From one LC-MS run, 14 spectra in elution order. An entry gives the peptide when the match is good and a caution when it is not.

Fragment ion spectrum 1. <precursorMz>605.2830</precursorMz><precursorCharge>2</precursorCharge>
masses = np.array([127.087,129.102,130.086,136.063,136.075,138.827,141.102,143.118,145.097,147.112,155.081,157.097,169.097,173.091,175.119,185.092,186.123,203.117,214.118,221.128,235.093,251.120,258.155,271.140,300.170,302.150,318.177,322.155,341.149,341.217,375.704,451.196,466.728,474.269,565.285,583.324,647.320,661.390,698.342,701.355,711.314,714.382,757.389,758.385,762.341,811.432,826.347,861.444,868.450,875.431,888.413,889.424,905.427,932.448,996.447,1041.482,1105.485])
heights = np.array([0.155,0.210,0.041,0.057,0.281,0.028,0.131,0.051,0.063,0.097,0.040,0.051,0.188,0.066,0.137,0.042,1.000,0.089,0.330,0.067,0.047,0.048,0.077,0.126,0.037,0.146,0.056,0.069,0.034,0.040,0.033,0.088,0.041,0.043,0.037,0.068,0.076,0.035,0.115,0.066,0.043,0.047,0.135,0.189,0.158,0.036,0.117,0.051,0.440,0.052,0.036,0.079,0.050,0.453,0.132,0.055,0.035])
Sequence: NVGLDM[Oxidation]IEM[Oxidation]R
Certainty: 99%
Next best: n/a
Chemical formula: C48H84N14O18S2 | Theoretical neutral mass: 1208.5529 Da | Backbone bonds with an ion: 7 of 9 | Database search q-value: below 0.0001 | Residues the ladder does not order: N1-V2, M6-I7
Assignments:
y1: 175.12
a2: 186.12
b2: 214.12
y2-CH4SO: 258.16
b3: 271.14
y2: 322.16
y3: 451.20
y5-CH4SO: 647.32
y5: 711.31
y6-CH4SO: 762.34
y6: 826.35
y7-CH4SO: 875.43
b8: 888.41
y8-CH4SO: 932.45
y8: 996.45

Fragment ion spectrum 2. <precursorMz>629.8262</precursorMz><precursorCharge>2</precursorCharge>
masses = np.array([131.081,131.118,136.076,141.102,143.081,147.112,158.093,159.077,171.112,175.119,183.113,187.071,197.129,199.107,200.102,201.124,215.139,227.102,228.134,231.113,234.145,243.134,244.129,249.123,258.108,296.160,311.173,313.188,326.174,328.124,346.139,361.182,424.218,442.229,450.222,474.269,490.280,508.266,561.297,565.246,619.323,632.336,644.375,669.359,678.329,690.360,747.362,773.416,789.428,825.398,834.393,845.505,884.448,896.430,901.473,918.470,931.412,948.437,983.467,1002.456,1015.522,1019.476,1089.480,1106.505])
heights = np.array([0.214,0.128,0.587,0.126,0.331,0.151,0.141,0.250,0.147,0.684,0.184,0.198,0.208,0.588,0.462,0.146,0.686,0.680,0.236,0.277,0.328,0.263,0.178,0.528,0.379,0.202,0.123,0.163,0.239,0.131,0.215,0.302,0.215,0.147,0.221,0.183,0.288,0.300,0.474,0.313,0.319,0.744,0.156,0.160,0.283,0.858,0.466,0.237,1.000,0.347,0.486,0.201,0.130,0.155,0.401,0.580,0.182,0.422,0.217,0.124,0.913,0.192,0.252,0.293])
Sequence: AATPEVAEAMIR
Certainty: 99%
Next best: n/a
Chemical formula: C53H91N15O18S | Theoretical neutral mass: 1257.6387 Da | Backbone bonds with an ion: 8 of 11 | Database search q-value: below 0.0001 | Residues the ladder does not order: A9-I11
Assignments:
b2: 143.08
y1-NH3: 158.09
y1: 175.12
b3: 244.13
y4: 490.28
y9 2+: 508.27
y5: 619.32
y6: 690.36
y7: 789.43
y8: 918.47
y9: 1015.52
Another precursor seems to contribute: EIAQVGAISANSDASIGER/3 at m/z 629.98, with b2 243.13, y3 361.18, b4 442.23, y4 474.27, y5 561.30, y6 632.34, b7 669.36, y7 747.36, y8 834.39, y9 948.44, y10 1019.48, y11 1106.51

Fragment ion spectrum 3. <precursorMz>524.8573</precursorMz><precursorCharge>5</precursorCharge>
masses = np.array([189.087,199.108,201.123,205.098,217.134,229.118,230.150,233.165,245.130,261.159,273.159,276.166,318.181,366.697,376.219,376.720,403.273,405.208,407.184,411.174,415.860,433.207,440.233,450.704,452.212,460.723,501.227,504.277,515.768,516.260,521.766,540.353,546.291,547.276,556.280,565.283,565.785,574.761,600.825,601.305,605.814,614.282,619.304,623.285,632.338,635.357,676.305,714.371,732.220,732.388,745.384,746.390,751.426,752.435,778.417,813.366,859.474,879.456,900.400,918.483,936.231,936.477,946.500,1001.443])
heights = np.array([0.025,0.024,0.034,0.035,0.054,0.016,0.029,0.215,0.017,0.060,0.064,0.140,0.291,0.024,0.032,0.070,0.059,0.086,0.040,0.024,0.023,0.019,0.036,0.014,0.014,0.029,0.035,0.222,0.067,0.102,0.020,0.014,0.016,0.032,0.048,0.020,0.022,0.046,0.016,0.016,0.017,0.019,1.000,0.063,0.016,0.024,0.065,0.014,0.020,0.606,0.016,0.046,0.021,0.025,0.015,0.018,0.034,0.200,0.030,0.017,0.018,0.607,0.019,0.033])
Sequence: SITKPGGHYTSVFPFTSHGEWER
Certainty: 90%
Next best: n/a
Chemical formula: C120H170N32O35 | Theoretical neutral mass: 2619.2506 Da | Backbone bonds with an ion: 10 of 22 | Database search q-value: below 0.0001 | Residues the ladder does not order: S1-I2, T3-H8, Y9-T10, V12-F13, G19-R23
Assignments:
b2: 201.12
y6 2+: 407.18
y10 3+: 415.86
y7 2+: 450.70
y8 2+: 501.23
b10 2+: 521.77
b11-H2O 2+: 556.28
b11 2+: 565.28
b11 2+ M+1: 565.79
y9 2+: 574.76
b12-H2O 2+: 605.81
y10-H2O 2+: 614.28
y10 2+: 623.29
y5: 676.31
b8: 778.42
y6: 813.37
y7: 900.40
y8: 1001.44

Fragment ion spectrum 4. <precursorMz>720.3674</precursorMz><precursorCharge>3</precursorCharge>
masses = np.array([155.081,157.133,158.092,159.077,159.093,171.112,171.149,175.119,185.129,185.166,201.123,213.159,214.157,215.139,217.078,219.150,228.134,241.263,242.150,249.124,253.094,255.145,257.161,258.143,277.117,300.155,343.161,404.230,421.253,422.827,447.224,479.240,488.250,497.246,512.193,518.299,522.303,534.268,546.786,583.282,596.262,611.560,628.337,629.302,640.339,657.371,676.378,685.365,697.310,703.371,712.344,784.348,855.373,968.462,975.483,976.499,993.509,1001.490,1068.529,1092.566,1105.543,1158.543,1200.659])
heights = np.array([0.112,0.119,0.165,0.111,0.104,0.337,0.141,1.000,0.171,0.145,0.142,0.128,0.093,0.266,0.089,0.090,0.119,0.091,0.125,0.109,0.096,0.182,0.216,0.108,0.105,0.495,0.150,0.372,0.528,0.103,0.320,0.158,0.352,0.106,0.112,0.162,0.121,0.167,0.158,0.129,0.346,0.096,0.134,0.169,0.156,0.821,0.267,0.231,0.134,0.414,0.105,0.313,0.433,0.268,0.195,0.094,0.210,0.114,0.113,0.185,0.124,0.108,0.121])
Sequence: VIAHTPADSTVVLASTGFC[Carbamidomethyl]GR
Certainty: 99%
Next best: n/a
Chemical formula: C93H151N27O30S | Theoretical neutral mass: 2158.0841 Da | Backbone bonds with an ion: 11 of 20 | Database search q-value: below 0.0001 | Residues the ladder does not order: V1-I2, A3-H4, P6-T10, G17-G20
Assignments:
y1-NH3: 158.09
y1: 175.12
a2: 185.17
b2: 213.16
b4: 421.25
b10-H2O 2+: 488.25
b10 2+: 497.25
b5: 522.30
y10 2+: 534.27
b11 2+: 546.79
y5: 596.26
y6: 697.31
y7: 784.35
y8: 855.37
y9: 968.46
b10-H2O: 975.48
b10: 993.51
b11: 1092.57

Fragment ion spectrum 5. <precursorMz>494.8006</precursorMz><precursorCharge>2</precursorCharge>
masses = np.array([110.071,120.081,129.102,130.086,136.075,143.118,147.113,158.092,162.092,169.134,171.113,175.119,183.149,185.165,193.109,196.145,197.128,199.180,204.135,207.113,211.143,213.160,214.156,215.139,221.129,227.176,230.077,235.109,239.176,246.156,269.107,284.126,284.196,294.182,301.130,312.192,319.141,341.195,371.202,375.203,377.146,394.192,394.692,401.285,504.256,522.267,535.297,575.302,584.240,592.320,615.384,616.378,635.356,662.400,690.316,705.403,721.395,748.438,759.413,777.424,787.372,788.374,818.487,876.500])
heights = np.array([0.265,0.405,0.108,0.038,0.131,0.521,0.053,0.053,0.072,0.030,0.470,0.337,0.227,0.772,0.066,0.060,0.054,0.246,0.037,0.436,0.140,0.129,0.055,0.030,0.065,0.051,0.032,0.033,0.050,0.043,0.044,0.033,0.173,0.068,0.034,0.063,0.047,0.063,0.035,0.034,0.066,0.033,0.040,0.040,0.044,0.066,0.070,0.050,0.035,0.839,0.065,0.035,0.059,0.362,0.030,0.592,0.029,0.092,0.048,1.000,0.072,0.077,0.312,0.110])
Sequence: AVIIGFNVR
Certainty: 99%
Next best: n/a
Chemical formula: C46H77N13O11 | Theoretical neutral mass: 987.5866 Da | Backbone bonds with an ion: 5 of 8 | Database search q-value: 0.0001 | Residues the ladder does not order: A1-V2, F6-V8
Assignments:
imm. F: 120.08
a2: 143.12
y1-NH3: 158.09
b2: 171.11
y1: 175.12
b3: 284.20
int GFN: 319.14
y3-NH3: 371.20
y4: 535.30
y5: 592.32
y6: 705.40
y7: 818.49
Another precursor seems to contribute: SFPLTFPADYHGK/3 at m/z 493.91, with y1 147.11, y2 204.14, b2 235.11, y3 341.20, y4 504.26, y6 690.32, y7 787.37

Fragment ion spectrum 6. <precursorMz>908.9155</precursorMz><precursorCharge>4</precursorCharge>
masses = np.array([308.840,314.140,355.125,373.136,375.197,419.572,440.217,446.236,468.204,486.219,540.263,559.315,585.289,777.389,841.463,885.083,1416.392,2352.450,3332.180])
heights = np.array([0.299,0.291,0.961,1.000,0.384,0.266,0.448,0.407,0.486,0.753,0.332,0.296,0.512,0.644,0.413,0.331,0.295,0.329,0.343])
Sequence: EENLVPDTQGC[Carbamidomethyl]DVYMVHQGELANQQAM[Oxidation]IAAER
Certainty: 60%
Next best: anything else 40%
Assignments:
b3-H2O: 355.13
b3: 373.14
y3: 375.20
y4: 446.24
b4-H2O: 468.20
b4: 486.22
y5: 559.32
b5: 585.29
y7: 777.39

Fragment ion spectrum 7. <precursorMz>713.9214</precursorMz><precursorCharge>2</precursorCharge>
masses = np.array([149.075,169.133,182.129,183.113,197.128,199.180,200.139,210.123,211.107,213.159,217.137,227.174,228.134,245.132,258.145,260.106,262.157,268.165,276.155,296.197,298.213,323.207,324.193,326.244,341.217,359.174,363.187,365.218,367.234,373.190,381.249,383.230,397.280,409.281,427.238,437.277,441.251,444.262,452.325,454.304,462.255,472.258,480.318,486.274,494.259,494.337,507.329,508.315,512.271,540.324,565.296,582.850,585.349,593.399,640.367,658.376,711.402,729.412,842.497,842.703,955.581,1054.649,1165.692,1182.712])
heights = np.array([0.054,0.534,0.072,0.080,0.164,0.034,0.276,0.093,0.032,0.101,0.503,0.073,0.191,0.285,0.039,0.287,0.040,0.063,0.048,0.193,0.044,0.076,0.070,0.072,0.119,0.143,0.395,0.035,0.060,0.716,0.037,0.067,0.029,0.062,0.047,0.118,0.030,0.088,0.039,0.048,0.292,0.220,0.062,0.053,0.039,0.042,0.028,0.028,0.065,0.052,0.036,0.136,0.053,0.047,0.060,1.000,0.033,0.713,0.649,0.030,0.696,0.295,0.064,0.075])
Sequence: LMQVLLAPVVSEK
Certainty: 99%
Next best: n/a
Chemical formula: C65H115N15O18S | Theoretical neutral mass: 1425.8265 Da | Backbone bonds with an ion: 9 of 12 | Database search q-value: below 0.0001 | Residues the ladder does not order: L1-M2, P8-V9, E12-K13
Assignments:
int PV-CO: 169.13
int PV: 197.13
int LL-CO: 199.18
int QV-CO: 200.14
int VL: 213.16
a2: 217.14
int LL: 227.17
int QV: 228.13
b2: 245.13
y2-H2O: 258.15
int MQ: 260.11
int APV: 268.17
y2: 276.16
int PVV: 296.20
int LLA: 298.21
int VLL: 326.24
int QVL: 341.22
int MQV: 359.17
y3: 363.19
int APVV: 367.23
b3: 373.19
int LAPV: 381.25
int PVVS: 383.23
int VLLA: 397.28
a4: 444.26
int QVLL: 454.30
y4: 462.26
b4: 472.26
int PVVSE: 512.27
y11-H2O 2+: 582.85
y6-H2O: 640.37
y6: 658.38
y7-H2O: 711.40
y7: 729.41
y8: 842.50
y9: 955.58
y10: 1054.65
y11-NH3: 1165.69
y11: 1182.71

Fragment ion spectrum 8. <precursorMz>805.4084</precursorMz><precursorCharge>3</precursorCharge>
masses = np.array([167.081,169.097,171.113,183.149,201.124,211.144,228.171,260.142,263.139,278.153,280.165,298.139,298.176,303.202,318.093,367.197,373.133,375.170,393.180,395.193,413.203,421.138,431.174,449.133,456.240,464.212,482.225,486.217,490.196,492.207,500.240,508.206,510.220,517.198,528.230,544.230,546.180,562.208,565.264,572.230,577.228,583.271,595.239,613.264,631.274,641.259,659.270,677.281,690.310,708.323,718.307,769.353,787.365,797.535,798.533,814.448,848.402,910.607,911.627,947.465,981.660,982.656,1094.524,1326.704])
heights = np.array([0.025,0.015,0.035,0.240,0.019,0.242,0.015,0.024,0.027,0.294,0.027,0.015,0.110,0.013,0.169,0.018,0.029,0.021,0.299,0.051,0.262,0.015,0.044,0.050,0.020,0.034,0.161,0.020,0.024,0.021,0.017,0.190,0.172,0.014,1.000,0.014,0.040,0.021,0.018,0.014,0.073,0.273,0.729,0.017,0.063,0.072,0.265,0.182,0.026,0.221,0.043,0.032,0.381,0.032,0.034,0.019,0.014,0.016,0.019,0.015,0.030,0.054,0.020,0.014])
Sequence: SEPNTTQAPPAILFVDDEATAVK
Certainty: 60%
Next best: anything else 40%
Assignments:
y4-NH3 2+: 201.12
y2-H2O: 228.17
y7 2+: 367.20
y8: 848.40
y9: 947.47
b11: 1094.52

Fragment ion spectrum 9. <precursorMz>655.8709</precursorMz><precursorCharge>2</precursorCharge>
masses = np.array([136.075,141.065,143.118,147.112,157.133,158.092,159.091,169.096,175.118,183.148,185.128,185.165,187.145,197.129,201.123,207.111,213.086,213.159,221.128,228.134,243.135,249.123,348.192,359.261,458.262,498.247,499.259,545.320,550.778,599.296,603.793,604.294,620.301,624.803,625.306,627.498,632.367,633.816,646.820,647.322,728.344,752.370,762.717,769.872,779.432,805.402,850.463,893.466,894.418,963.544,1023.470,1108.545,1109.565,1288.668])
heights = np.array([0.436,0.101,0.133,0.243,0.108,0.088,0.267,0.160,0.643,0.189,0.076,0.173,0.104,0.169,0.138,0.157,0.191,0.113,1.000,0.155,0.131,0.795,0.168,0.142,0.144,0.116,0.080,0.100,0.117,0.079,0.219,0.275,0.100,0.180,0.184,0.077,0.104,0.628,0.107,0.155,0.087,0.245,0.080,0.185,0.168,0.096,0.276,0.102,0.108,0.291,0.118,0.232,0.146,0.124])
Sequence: TFVIAFSGELVK
Certainty: 99%
Next best: n/a
Chemical formula: C63H99N13O17 | Theoretical neutral mass: 1309.7282 Da | Backbone bonds with an ion: 8 of 11 | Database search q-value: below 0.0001 | Residues the ladder does not order: T1-F2, G8-E9, L10-V11
Assignments:
y1: 147.11
a2: 221.13
b2: 249.12
b3: 348.19
y3: 359.26
y5: 545.32
y6: 632.37
y7: 779.43
y8: 850.46
y9: 963.54

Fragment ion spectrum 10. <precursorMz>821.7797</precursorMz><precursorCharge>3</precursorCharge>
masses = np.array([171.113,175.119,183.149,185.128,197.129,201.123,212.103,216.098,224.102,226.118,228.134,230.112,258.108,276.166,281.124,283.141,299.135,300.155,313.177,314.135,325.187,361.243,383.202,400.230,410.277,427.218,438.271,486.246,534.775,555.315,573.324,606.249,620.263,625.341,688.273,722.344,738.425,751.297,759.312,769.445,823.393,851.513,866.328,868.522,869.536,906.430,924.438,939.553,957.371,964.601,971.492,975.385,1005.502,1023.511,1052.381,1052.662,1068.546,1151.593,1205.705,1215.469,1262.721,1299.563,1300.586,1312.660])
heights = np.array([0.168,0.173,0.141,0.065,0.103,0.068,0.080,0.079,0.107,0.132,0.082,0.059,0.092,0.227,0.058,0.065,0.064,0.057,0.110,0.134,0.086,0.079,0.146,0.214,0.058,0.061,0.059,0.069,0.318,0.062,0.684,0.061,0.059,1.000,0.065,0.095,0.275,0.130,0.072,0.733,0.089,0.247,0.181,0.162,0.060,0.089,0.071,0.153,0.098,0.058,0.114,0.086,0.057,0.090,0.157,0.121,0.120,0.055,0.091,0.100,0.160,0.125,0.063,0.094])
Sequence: WPSKPIMLVVPFPPGGQTDAVAR
Certainty: 60%
Next best: anything else 40%
Assignments:
y1: 175.12
y10 2+: 486.25
y11 2+: 534.78
y10: 971.49
y11: 1068.55
y13: 1312.66

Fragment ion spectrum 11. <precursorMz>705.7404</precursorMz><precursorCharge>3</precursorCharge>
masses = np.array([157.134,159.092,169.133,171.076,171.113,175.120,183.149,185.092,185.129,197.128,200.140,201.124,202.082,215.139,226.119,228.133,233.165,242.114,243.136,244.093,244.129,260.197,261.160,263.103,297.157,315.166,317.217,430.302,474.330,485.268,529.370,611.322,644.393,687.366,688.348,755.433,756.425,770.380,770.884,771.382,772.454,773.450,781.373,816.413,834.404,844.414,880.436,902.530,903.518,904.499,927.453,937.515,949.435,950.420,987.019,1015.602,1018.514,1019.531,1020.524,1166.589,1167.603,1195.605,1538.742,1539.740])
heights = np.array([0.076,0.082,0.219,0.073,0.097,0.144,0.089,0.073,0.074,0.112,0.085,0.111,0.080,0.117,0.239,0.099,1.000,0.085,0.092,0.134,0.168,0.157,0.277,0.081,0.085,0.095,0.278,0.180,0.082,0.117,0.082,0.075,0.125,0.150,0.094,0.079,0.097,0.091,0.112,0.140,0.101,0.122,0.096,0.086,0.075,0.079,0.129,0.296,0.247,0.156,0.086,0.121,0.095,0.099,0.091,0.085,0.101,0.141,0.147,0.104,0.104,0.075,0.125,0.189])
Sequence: LNKEPIIEYINSNITLLK
Certainty: 90%
Next best: n/a
Chemical formula: C97H163N23O29 | Theoretical neutral mass: 2114.1987 Da | Backbone bonds with an ion: 6 of 17 | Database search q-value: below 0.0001 | Residues the ladder does not order: L1-N2, K3-E4, P5-Y9, N11-I14, T15-L16, L17-K18
Assignments:
a2: 200.14
b2: 228.13
b4 2+: 243.14
y2: 260.20
y4: 474.33
b4: 485.27
y8: 902.53
y9: 1015.60

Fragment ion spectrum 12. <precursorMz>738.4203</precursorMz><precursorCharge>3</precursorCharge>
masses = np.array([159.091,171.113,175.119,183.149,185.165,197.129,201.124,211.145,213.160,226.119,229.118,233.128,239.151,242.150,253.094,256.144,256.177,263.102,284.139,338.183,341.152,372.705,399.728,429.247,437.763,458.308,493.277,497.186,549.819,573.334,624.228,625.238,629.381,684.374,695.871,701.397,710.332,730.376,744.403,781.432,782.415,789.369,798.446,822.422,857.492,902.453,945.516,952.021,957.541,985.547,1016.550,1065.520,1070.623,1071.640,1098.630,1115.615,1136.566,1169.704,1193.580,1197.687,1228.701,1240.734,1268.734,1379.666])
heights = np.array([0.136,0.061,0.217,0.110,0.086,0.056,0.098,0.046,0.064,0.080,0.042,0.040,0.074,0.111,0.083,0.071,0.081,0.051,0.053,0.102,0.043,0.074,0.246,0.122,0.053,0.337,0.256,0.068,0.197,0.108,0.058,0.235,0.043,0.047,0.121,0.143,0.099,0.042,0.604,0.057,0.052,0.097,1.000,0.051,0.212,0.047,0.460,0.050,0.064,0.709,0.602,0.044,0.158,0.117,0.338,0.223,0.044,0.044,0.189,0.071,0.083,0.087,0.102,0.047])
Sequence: VRPYLDLQLVAFPQDGLLR
Certainty: 99%
Next best: n/a
Chemical formula: C103H165N27O27 | Theoretical neutral mass: 2212.2368 Da | Backbone bonds with an ion: 13 of 18 | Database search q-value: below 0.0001 | Residues the ladder does not order: V1-R2, P3-L5, G16-L18
Assignments:
int VA: 171.11
y1: 175.12
int LV-CO: 185.17
int LD-CO: 201.12
int LV: 213.16
int PQ: 226.12
int LD: 229.12
b2-NH3: 239.15
int LQ: 242.15
b2: 256.18
b6 2+: 372.71
y7 2+: 399.73
b7 2+: 429.25
y4: 458.31
b8 2+: 493.28
b9 2+: 549.82
y5: 573.33
b5: 629.38
y6-NH3: 684.37
y6: 701.40
int PYLDLQ: 730.38
b6: 744.40
y7: 798.45
b7: 857.49
y8: 945.52
b8: 985.55
y9: 1016.55
b9: 1098.63
y10: 1115.62
y11: 1228.70
a11: 1240.73
b11: 1268.73

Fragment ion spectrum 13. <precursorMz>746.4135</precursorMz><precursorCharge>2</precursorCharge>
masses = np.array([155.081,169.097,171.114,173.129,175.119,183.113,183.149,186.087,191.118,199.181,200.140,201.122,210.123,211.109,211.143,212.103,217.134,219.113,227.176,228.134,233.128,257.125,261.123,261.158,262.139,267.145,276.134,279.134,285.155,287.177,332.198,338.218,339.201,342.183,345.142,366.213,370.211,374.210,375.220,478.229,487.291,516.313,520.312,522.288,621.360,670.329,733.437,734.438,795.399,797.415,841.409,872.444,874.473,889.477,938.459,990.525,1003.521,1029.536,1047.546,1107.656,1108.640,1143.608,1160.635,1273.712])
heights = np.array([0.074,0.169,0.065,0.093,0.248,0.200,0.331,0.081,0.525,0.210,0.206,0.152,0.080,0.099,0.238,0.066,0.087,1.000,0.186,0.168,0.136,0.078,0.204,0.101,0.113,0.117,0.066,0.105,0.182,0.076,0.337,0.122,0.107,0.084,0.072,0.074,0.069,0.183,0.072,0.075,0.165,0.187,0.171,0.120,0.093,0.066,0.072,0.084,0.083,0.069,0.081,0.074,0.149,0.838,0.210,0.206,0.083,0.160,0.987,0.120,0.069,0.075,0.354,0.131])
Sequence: AFLLGTPFEVLER
Certainty: 99%
Next best: n/a
Chemical formula: C71H110N16O19 | Theoretical neutral mass: 1490.8133 Da | Backbone bonds with an ion: 7 of 12 | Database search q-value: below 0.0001 | Residues the ladder does not order: A1-F2, P7-E9, V10-E12
Assignments:
int LG: 171.11
y1: 175.12
a2: 191.12
int LL-CO: 199.18
b2: 219.11
int LL: 227.18
int FL: 261.16
b3: 332.20
y4: 516.31
y7-NH3: 872.44
y7: 889.48
y8: 990.53
y9-H2O: 1029.54
y9: 1047.55
y10-NH3: 1143.61
y10: 1160.64
y11: 1273.71

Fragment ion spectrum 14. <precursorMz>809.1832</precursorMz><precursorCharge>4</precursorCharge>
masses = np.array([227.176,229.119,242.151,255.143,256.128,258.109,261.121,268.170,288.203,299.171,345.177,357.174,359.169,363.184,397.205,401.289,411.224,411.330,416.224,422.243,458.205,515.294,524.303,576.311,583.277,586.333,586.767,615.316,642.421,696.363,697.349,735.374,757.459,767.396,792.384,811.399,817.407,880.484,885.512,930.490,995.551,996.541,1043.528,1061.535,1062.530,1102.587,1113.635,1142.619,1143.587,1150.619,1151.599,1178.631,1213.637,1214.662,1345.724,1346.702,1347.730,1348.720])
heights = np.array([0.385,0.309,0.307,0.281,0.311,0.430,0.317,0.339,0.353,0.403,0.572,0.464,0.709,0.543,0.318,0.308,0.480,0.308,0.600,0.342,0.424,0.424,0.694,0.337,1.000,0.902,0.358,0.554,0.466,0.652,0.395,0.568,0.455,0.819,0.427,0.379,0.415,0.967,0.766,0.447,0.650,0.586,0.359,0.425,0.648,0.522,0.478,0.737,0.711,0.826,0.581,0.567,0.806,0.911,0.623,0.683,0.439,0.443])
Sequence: LGADLGHAPGATPLADSAVDILNALLALGYSEK
Certainty: 90%
Next best: n/a
Chemical formula: C144H233N37O47 | Theoretical neutral mass: 3232.6980 Da | Backbone bonds with an ion: 10 of 32 | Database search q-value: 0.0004 | Residues the ladder does not order: L1-A3, L5-A8, P9-T12, P13-L22, N23-L25, G29-Y30, S31-K33
Assignments:
b3: 242.15
int LNA: 299.17
y3-H2O: 345.18
b4: 357.17
y3: 363.18
int PLAD: 397.21
y5: 583.28
y6: 696.36
b8: 735.37
y7: 767.40
y8: 880.48
b12-H2O: 1043.53
b12: 1061.54
y11: 1178.63
b29-H2O 2+: 1345.72

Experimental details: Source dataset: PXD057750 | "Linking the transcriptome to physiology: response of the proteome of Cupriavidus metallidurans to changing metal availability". The sample comes from Cupriavidus metallidurans CH34. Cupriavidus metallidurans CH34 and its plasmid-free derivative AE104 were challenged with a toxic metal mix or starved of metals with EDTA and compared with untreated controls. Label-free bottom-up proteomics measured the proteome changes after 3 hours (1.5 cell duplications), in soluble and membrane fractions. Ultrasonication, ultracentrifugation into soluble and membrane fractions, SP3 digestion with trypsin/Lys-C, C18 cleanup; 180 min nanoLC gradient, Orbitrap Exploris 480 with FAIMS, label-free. Conditions of this sample: medium: Tris-buffered mineral salt medium with sodium gluconate. The protease used was trypsin. Run on Orbitrap Exploris 480, fragmented with HCD.